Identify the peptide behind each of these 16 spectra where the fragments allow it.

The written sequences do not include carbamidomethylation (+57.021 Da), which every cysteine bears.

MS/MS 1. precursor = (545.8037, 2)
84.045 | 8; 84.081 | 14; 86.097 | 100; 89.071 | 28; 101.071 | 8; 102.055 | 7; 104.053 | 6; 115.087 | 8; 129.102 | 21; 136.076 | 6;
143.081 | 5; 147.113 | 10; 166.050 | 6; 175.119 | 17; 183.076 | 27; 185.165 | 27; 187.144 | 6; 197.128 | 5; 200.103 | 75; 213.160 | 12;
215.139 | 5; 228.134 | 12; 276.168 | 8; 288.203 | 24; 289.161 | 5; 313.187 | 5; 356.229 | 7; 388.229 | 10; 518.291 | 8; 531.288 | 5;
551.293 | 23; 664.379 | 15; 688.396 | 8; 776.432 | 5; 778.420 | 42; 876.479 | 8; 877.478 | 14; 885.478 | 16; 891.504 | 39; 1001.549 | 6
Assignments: Imm-Q-NH3 84.045, Imm-L/I 86.097, Imm-Q 101.071, Imm-Y 136.076, y(1) 175.119, b(2)-NH3 183.076, b(2) 200.103, int. IN 228.134, y(2) 289.161, b(3) 313.187, y(3) 388.229, y(4) 551.293, y(5) 664.379, y(6) 778.420, y(7) 891.504
Interpretation: AQINLYVNR
Posterior probability: 99%
Could also be: n/a

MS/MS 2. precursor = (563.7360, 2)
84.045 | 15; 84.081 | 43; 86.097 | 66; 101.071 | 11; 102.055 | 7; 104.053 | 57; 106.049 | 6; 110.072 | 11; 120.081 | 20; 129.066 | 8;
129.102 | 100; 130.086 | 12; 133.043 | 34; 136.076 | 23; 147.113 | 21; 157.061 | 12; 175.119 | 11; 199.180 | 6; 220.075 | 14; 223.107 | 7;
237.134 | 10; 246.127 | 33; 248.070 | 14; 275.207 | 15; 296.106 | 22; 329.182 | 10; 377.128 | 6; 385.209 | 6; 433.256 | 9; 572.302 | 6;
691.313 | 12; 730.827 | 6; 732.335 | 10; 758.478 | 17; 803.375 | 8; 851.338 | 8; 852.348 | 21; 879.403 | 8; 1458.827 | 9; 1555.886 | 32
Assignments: Imm-K-NH3 84.081, Imm-F 120.081, a(1) 133.043, a(2) 220.075, b(2) 248.070, y(3) 329.182, b(3)-H2O 377.128, y(5) 572.302, y(6) 732.335, y(7) 879.403
Interpretation: CSFCDKPNV
Posterior probability: 99%
Could also be: n/a

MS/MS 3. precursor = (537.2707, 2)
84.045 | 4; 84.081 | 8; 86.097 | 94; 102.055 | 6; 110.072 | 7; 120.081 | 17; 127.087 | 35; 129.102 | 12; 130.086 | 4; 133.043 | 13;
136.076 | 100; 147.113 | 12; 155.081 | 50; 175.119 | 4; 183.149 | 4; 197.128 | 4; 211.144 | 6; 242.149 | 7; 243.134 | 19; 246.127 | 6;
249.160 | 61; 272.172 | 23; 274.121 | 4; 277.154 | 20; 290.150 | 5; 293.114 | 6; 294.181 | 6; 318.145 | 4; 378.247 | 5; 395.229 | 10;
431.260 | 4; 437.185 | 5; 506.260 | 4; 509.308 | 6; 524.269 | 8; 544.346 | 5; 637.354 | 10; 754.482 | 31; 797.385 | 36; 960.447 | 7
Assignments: Imm-E-H2O 84.045, Imm-K-NH3 84.081, Imm-L/I 86.097, Imm-E 102.055, Imm-F 120.081, y(1)-H2O 129.102, y(1)-NH3 130.086, Imm-C(cam) 133.043, Imm-Y 136.076, y(1) 147.113, int. IE 243.134, int. CI-CO 246.127, a(2) 249.160, int. CI 274.121, b(2) 277.154, y(2) 294.181, y(3) 395.229, b(3) 437.185, y(4)-H2O 506.260, y(4) 524.269, y(5) 637.354, y(6) 797.385, y(7) 960.447
Interpretation: LYCIETFK
Posterior probability: 99%
Could also be: n/a

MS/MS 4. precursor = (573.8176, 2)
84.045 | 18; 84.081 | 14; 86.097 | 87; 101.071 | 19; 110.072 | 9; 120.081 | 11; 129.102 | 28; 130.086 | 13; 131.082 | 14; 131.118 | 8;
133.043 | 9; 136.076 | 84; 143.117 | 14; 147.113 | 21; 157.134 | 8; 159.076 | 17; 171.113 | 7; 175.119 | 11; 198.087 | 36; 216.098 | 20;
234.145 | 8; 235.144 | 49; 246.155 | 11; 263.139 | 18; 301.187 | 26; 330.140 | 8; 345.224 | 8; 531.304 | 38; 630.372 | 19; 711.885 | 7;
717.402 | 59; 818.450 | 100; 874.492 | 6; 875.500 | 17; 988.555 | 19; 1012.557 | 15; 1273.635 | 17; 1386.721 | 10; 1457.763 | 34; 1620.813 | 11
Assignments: Imm-L/I 86.097, a(2) 131.082, int. GL-CO 143.117, b(2) 159.076, int. GL 171.113, y(1) 175.119, b(3)-H2O 198.087, b(3) 216.098, y(2) 246.155, y(3) 345.224, y(4) 531.304, y(5) 630.372, y(6) 717.402, y(7) 818.450, y(9) 988.555
Interpretation: ASGLTSVWVAR
Posterior probability: 99%
Could also be: n/a

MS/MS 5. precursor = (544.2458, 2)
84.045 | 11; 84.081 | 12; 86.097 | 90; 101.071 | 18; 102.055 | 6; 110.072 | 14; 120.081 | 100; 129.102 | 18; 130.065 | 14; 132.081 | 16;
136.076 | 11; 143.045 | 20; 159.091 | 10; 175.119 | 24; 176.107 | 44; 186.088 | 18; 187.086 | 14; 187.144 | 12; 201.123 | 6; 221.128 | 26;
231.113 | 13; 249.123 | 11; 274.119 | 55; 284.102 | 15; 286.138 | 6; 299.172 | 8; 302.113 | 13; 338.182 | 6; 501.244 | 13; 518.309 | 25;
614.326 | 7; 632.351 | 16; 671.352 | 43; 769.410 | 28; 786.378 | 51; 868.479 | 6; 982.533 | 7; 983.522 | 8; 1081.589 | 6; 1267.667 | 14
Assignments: Imm-L/I 86.097, Imm-Y 136.076, Imm-W 159.091, y(1) 175.119, a(2) 274.119, b(2)-H2O 284.102, int. DGL 286.138, b(2) 302.113, y(2) 338.182, y(3) 501.244, y(4) 614.326, y(5) 671.352, y(6) 786.378
Interpretation: DWDGLYYR
Posterior probability: 99%
Could also be: n/a

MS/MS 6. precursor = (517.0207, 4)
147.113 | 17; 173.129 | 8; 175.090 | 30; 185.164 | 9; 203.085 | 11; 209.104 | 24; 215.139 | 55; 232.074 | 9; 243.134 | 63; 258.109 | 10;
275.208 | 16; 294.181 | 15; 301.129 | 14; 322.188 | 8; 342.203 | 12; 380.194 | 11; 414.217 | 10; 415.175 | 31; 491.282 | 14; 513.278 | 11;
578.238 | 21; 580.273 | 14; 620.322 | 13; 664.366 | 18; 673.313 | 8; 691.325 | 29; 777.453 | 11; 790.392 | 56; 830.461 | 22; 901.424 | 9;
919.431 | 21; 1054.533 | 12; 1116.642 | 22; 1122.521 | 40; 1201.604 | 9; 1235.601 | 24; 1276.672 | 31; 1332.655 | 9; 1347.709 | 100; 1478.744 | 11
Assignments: y(1) 147.113, b(2) 209.104, y(2) 275.208, b(3) 322.188, int. HLE 380.194, y(4) 491.282, b(5) 580.273, y(5) 620.322, y(7) 830.461, b(9) 1122.521, b(10) 1235.601, b(11) 1332.655
Interpretation: AHLEEYIEHLPLETDKK
Posterior probability: 99%
Could also be: n/a

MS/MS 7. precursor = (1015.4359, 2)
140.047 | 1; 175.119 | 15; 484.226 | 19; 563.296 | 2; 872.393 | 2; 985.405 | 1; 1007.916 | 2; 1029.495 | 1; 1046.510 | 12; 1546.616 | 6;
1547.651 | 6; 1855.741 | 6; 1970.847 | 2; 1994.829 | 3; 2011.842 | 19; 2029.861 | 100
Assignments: y(1) 175.119, y(4) 484.226, int. DKRY 563.296, y(8)-NH3 1029.495, y(8) 1046.510, b(12) 1546.616, b(15) 1855.741, parent 2029.861
Interpretation: YNGEEFEDKRYDGHDR
Posterior probability: 60%
Could also be: n/a

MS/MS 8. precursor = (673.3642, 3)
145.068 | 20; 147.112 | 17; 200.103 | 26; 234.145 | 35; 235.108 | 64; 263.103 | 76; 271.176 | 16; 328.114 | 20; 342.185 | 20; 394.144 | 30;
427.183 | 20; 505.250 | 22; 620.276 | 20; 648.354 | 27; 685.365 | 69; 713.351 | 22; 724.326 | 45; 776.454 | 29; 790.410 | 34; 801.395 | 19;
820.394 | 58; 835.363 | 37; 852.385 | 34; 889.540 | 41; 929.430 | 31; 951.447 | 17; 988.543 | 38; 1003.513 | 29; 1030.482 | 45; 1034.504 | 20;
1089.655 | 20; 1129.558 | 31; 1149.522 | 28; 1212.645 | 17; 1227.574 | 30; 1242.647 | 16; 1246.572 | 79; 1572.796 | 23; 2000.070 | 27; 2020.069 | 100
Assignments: y(1) 147.112, y(2) 234.145, y(6) 648.354, a(6) 685.365, b(6) 713.351, y(7) 776.454, y(8) 889.540, b(8) 929.430, b(9) 1030.482, y(10) 1089.655, b(10) 1129.558, b(11) 1242.647, b(14) 1572.796
Interpretation: DRVNEVTDTVLKSDLVSK
Posterior probability: 99%
Could also be: n/a

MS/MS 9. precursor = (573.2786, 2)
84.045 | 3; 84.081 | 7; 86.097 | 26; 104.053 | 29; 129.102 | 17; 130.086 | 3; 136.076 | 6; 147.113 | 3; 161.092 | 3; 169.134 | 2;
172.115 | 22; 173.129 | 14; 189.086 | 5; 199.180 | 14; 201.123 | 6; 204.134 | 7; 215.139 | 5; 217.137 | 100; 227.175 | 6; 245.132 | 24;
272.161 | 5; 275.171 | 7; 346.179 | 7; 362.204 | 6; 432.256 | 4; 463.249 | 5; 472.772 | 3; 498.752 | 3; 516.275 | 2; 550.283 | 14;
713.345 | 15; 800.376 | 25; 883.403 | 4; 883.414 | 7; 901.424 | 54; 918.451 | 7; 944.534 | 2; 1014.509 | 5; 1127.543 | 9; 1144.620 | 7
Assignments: Imm-K-NH3 84.081, Imm-L/I 86.097, Imm-M 104.053, y(1)-H2O 129.102, y(1)-NH3 130.086, Imm-Y 136.076, y(1) 147.113, int. TS-CO 161.092, int. TS 189.086, y(2) 204.134, int. LT 215.139, a(2) 217.137, b(2) 245.132, y(3) 275.171, b(3) 346.179, y(4) 362.204, y(5) 463.249, y(10)-H2O++ 498.752, y(6) 550.283, y(7) 713.345, y(8) 800.376, y(9)-H2O 883.414, y(9) 901.424, y(10) 1014.509
Interpretation: MLTSYSTSAGK
Posterior probability: 99%
Could also be: n/a

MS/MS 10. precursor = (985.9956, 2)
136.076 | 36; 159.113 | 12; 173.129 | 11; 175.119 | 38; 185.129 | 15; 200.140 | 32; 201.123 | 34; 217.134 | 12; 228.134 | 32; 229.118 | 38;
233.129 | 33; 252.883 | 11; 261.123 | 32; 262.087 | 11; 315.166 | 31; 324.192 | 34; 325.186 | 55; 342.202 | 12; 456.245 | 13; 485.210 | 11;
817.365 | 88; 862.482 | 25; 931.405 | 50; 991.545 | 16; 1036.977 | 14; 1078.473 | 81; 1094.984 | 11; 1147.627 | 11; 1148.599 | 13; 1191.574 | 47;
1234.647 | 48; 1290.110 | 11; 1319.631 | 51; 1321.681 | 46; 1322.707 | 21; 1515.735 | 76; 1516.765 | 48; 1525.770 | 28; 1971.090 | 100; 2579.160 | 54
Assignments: y(1) 175.119, b(2) 185.129, b(5)-H2O 485.210, y(6) 862.482, y(7) 991.545, y(9) 1147.627, y(10) 1234.647, y(11) 1321.681, y(13) 1525.770
Interpretation: ALTCGFSSGVEFLQLWR
Posterior probability: 99%
Could also be: n/a

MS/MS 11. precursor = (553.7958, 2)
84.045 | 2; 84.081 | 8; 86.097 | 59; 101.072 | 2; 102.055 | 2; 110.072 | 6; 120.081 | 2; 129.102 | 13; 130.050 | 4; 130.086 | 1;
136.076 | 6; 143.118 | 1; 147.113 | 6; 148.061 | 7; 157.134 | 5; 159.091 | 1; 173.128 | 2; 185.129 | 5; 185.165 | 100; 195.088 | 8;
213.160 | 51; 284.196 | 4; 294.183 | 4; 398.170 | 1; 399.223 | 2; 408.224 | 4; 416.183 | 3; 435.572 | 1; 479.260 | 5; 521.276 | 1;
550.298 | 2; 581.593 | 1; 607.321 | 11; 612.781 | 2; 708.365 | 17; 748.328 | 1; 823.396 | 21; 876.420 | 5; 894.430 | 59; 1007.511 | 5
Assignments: Imm-K-NH3 84.081, Imm-L/I 86.097, Imm-F 120.081, y(1)-H2O 129.102, y(1)-NH3 130.086, y(1) 147.113, int. LA-CO 157.134, int. LA 185.129, a(2) 185.165, b(2) 213.160, b(3) 284.196, y(2) 294.183, b(4) 399.223, y(3) 408.224, y(4) 479.260, y(5) 550.298, y(6) 607.321, y(7) 708.365, y(8) 823.396, y(9)-H2O 876.420, y(9) 894.430, y(10) 1007.511
Interpretation: VLADTGAANFK
Posterior probability: 99%
Could also be: n/a

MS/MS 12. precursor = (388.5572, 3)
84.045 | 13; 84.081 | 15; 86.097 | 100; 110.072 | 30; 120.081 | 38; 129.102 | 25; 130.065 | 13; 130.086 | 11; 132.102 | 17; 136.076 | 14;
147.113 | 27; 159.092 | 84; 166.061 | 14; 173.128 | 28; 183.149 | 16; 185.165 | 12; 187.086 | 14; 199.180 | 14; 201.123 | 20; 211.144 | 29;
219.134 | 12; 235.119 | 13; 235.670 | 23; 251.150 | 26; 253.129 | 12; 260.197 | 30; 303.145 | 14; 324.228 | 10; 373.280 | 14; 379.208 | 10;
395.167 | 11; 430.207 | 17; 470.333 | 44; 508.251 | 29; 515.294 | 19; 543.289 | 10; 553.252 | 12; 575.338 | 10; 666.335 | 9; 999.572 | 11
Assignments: Imm-E-H2O 84.045, Imm-K-NH3 84.081, Imm-L/I 86.097, Imm-H 110.072, y(1)-H2O 129.102, y(1)-NH3 130.086, y(1) 147.113, Imm-W 159.092, int. PL-CO 183.149, int. PL 211.144, y(4)++ 235.670, b(2) 251.150, y(2) 260.197, int. PLL 324.228, y(3) 373.280, b(4) 379.208, int. HGAE 395.167, y(4) 470.333, b(5) 508.251
Interpretation: IHGAEWPLLK
Posterior probability: 99%
Could also be: n/a

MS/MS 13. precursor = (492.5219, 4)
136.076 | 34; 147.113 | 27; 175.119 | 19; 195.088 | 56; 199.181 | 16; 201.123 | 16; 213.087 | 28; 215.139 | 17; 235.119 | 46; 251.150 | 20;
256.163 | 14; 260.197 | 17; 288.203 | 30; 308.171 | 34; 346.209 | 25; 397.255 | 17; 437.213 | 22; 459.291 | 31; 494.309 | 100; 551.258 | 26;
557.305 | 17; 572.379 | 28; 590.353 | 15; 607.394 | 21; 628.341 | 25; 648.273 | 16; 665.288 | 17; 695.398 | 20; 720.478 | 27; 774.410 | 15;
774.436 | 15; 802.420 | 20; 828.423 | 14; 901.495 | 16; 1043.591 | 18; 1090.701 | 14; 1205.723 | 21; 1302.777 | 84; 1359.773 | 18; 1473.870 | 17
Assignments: y(1) 147.113, b(2) 195.088, int. PD 213.087, int. PH 235.119, int. HL 251.150, y(2) 260.197, b(3) 308.171, y(3) 397.255, b(4) 437.213, y(4) 494.309, b(5) 551.258, y(5) 607.394, b(6)-NH3 648.273, y(6) 720.478, y(9) 1090.701, y(10) 1205.723, y(11) 1302.777
Interpretation: GHLENNPDLEKLLPHIK
Posterior probability: 99%
Could also be: n/a

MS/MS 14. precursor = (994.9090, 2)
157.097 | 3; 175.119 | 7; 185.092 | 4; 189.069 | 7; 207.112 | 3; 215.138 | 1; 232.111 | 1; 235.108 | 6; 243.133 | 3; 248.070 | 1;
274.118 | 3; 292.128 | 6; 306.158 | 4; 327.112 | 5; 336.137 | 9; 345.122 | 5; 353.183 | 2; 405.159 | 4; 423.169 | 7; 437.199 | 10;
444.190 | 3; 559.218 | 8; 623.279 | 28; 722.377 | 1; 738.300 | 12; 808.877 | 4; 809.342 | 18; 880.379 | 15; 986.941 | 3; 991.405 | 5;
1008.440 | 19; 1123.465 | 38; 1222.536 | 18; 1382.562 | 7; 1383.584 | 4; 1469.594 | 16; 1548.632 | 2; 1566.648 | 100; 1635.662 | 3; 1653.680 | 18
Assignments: int. SP-CO 157.097, y(1) 175.119, int. SP 185.092, b(2) 189.069, int. FS-CO 207.112, int. FS 235.108, int. SC 248.070, int. GFS-H2O 274.118, int. GFS 292.128, y(2) 306.158, int. PSC-H2O 327.112, b(3) 336.137, int. PSC 345.122, b(4)-H2O 405.159, b(4) 423.169, y(3) 437.199, int. PSCV 444.190, int. PSCVD 559.218, y(4) 623.279, y(5) 738.300, y(6) 809.342, y(7) 880.379, y(8)-NH3 991.405, y(8) 1008.440, y(9) 1123.465, y(10) 1222.536, y(11) 1382.562, y(12) 1469.594, y(13)-H2O 1548.632, y(13) 1566.648, y(14)-H2O 1635.662, y(14) 1653.680
Interpretation: MGFSPSCVDQAADWMMR
Posterior probability: 99%
Could also be: n/a

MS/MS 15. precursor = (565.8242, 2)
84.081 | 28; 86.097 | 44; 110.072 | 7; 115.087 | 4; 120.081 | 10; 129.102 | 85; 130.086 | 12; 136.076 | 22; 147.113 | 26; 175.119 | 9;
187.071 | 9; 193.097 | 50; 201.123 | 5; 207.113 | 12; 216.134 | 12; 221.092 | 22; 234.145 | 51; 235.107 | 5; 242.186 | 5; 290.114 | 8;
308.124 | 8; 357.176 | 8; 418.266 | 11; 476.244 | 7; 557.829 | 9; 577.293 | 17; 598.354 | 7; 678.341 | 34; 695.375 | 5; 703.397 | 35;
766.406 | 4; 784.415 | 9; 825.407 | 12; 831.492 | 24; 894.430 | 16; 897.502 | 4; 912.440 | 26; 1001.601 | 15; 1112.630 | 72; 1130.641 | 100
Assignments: Imm-K-NH3 84.081, Imm-L/I 86.097, y(1)-H2O 129.102, y(1)-NH3 130.086, y(1) 147.113, b(2) 187.071, y(2)-H2O 216.134, y(2) 234.145, int. GLDA 357.176, y(4) 418.266, b(6) 598.354, b(7)-H2O 695.375, y(7) 703.397, b(8)-H2O 766.406, b(8) 784.415, y(8) 831.492, b(9) 897.502, y(10) 1001.601, parent 1130.641
Interpretation: EGLKGLDAISK
Posterior probability: 99%
Could also be: n/a

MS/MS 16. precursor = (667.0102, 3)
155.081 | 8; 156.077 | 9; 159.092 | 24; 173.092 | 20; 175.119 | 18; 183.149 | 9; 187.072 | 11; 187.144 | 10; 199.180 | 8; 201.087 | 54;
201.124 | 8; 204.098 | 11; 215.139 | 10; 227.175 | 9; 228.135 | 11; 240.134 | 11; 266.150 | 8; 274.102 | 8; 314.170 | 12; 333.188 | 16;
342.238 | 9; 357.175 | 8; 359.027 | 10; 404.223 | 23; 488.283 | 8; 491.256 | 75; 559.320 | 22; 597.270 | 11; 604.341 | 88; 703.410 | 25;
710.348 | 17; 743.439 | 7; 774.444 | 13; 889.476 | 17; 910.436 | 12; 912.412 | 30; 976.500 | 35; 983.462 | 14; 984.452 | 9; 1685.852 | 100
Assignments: a(2) 173.092, y(1) 175.119, int. DA 187.072, b(2) 201.087, int. LS 201.124, int. PPA 266.150, int. SDA 274.102, b(3) 314.170, y(3) 333.188, y(4) 404.223, y(5) 491.256, int. PPAMEA 597.270, y(6) 604.341, y(7) 703.410, b(7) 710.348, y(8) 774.444, y(9) 889.476, b(9) 910.436, y(10) 976.500, y(17) 1685.852
Interpretation: AEIPPAMEALSDAVISAGTR
Posterior probability: 99%
Could also be: n/a

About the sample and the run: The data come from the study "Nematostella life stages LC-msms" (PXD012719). Taxon: Nematostella vectensis. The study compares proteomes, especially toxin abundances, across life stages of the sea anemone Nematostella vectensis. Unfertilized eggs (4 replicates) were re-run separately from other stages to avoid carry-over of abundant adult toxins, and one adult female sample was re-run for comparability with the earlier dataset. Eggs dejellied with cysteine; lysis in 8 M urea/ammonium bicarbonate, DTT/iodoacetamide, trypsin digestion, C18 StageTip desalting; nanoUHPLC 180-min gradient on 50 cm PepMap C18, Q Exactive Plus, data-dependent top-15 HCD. Protease for the digest: trypsin. The peak lists were processed by MaxQuant, which moves fragments of known charge to their 1+ m/z.